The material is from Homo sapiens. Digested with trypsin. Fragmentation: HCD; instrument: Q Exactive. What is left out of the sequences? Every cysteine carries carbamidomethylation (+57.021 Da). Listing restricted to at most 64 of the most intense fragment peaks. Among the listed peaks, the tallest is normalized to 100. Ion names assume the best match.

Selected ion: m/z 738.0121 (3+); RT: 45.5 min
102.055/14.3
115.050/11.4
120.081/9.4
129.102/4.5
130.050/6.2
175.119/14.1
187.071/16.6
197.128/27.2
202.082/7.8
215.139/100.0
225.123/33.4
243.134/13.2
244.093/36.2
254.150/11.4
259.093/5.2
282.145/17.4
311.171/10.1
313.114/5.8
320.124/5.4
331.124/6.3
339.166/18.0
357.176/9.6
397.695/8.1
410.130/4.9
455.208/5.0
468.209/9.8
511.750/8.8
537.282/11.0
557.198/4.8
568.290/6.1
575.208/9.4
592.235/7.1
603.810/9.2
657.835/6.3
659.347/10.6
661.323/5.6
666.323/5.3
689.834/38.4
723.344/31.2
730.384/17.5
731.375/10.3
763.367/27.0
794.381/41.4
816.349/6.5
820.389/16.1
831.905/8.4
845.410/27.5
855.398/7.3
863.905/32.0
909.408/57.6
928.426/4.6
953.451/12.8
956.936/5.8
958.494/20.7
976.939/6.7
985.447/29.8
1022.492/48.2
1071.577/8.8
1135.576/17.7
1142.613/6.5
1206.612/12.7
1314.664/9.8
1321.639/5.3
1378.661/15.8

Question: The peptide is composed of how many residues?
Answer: 21 residues long.

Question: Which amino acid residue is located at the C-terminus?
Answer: R (arginine).

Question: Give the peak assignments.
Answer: y1 175.12 | y4 537.28 | y5 666.32 | y6 723.34 | y7 794.38 | y7++ 397.70 | y8 909.41 | y8++ 455.21 | y9 1022.49 | y9++ 511.75 | y10 1135.58 | y10++ 568.29 | y11 1206.61 | y11++ 603.81 | y12 1321.64 | y12++ 661.32 | y13 1378.66 | y13++ 689.83 | y14++ 763.37 | y15++ 820.39 | y16++ 863.91 | y17++ 928.43 | y18++ 956.94 | y19++ 985.45 | b2 243.13 | b4 357.18 | y6-CH4SO 659.35 | y7-CH4SO 730.38 | y8-CH4SO 845.41 | y9-CH4SO 958.49 | y10-CH4SO 1071.58 | y11-CH4SO 1142.61 | y13-CH4SO 1314.66 | y13-CH4SO++ 657.84 | y16-CH4SO++ 831.91 | y16-NH3++ 855.40 | y19-CH4SO++ 953.45 | y19-NH3++ 976.94 | b2-H2O 225.12 | b3-H2O 282.15 | b4-H2O 339.17 | b5-H2O 468.21 | b8-H2O 816.35 | a1 102.06 | a2 215.14 | internal-GG 115.05 | internal-GE 187.07 | internal-SN 202.08 | internal-GGE 244.09 | internal-ESN-H2O 313.11 | internal-FGD 320.12 | internal-ESN 331.12 | immonium F 120.08

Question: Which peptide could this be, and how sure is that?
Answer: ELGGESNFGDALLDAGESM[Oxidation]KR (0.99)

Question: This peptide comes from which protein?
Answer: Endophilin-A2 (SH3GL1, Q99961), residues 103 to 123.